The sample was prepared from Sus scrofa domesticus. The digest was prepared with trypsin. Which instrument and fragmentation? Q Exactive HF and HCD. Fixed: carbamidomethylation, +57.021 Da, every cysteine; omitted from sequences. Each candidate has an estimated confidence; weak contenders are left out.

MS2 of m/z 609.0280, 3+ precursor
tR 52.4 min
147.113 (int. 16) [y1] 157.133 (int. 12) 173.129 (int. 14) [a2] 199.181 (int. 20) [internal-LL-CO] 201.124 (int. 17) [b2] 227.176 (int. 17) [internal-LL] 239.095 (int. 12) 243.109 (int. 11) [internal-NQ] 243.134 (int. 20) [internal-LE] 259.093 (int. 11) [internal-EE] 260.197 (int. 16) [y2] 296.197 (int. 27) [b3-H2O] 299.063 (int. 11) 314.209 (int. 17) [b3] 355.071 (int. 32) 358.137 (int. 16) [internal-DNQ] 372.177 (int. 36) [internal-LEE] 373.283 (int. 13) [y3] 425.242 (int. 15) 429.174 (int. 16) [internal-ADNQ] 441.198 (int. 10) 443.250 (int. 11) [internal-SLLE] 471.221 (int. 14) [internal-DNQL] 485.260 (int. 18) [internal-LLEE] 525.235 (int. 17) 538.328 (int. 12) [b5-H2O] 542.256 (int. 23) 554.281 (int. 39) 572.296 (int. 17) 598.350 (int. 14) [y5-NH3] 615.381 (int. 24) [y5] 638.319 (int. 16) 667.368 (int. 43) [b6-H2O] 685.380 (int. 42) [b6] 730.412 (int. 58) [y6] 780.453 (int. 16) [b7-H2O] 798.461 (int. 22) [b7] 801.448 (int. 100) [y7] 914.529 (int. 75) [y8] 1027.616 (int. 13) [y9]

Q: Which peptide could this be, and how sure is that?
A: LSLLEELILADNQLLK, 0.99

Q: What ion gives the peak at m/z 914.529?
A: At m/z 914.529 the ion is y8, which denotes the last 8 residues (LADNQLLK), charge 1+.